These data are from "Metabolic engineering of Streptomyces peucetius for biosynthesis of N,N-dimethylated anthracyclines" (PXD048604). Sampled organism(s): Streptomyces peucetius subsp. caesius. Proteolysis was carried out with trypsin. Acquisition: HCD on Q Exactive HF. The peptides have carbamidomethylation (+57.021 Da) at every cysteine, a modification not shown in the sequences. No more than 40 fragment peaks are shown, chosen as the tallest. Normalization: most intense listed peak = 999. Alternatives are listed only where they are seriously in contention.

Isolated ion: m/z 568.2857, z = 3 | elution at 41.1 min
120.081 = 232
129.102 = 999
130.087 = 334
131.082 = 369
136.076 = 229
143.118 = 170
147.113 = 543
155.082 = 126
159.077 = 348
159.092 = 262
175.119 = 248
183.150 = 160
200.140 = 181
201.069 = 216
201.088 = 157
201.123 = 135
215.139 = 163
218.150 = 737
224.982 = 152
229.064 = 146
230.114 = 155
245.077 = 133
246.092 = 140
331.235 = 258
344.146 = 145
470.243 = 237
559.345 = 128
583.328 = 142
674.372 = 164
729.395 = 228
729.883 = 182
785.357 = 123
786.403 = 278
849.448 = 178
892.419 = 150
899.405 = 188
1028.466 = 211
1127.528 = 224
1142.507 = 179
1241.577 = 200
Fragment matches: {"147.11": "y1 +K", "218.15": "y2 +A", "331.24": "y3 +I", "559.35": "y5 +EV", "674.37": "y6 +D", "786.40": "y14^2", "246.09": "b2 +MN", "129.10": "y1-H2O", "130.09": "y1-NH3", "200.14": "y2-H2O", "201.12": "y2-NH3", "229.06": "b2-NH3", "344.15": "int DLD"}
Best candidate: MNGIDRNDLDEVIAK (prob. 99%)
Chemical formula: C70H119N21O26S
Calculated mass: 1701.8356 Da
Matched intensity: 44%
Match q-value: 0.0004
Observed mass: 1701.835 Da
Order not shown by the fragments: G3-L9, E11-V12